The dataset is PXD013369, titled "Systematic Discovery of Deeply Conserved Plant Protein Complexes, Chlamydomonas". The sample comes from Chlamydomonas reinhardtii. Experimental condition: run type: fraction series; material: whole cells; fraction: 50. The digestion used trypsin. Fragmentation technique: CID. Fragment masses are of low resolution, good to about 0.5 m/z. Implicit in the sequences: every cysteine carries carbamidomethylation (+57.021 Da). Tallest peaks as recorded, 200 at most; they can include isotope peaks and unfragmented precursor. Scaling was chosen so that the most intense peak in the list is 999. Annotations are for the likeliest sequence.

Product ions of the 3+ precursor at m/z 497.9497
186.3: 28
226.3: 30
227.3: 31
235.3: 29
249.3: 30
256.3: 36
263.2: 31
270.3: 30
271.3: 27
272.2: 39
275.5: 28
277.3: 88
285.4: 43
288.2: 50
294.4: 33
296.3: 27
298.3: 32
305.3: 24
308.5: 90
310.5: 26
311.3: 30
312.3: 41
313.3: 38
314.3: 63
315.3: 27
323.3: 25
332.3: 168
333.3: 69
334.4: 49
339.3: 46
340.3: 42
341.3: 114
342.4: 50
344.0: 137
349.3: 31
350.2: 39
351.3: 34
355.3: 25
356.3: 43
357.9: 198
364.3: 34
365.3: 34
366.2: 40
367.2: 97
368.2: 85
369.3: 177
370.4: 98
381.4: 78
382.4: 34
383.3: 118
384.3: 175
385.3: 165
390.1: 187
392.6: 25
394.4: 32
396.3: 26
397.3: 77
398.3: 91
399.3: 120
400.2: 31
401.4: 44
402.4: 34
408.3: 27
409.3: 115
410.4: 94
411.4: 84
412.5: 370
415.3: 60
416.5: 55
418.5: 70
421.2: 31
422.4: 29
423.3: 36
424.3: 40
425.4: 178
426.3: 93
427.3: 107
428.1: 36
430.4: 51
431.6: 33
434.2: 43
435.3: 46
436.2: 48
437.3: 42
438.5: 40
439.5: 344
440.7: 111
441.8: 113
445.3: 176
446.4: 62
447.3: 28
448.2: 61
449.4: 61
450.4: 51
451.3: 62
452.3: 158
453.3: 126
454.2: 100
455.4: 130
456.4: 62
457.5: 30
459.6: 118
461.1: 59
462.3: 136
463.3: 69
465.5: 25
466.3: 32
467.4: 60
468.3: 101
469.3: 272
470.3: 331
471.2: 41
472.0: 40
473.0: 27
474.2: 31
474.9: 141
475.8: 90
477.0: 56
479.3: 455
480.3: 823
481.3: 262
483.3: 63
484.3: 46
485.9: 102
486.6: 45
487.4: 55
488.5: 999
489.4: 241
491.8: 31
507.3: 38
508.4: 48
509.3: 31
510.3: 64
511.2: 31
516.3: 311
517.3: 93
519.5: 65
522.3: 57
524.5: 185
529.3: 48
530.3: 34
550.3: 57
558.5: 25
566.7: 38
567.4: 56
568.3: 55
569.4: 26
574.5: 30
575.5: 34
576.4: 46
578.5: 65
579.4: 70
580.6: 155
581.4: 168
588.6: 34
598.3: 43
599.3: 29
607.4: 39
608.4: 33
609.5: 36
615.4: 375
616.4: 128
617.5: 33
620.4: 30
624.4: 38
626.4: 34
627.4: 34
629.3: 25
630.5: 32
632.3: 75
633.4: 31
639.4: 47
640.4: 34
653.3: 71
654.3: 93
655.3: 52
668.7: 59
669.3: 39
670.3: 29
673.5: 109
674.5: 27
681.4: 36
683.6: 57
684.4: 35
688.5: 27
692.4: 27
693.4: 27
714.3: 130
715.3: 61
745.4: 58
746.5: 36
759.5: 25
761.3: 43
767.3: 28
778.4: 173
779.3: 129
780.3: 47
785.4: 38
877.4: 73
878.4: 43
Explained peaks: y3 332.3, b7^2 357.9, y4-H2O or a5 427.3, y8^2 or b8^2 439.5, y4 445.3, y4 iso1 446.4, b5 455.4, y13^3 479.3, b9^2 488.5, y5 516.3, y5 iso1 517.3, b10^2 524.5, y6 or b6 615.4, b13^2 673.5, b7 714.3, b7 iso1 715.3, y7 778.4
First choice: GKGVICVYVAIGQK
Confidence: 99%
Next best: nothing close
Molecular formula: C67H114N18O18S
Theoretical neutral mass: 1490.8279 Da
Error: -0.4 ppm
Explained intensity: 25%
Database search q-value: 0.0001
Neutral mass: 1490.827 Da
Order not fixed by the main ion series: K2-I5, C6-V7, Y8-V9, G12-Q13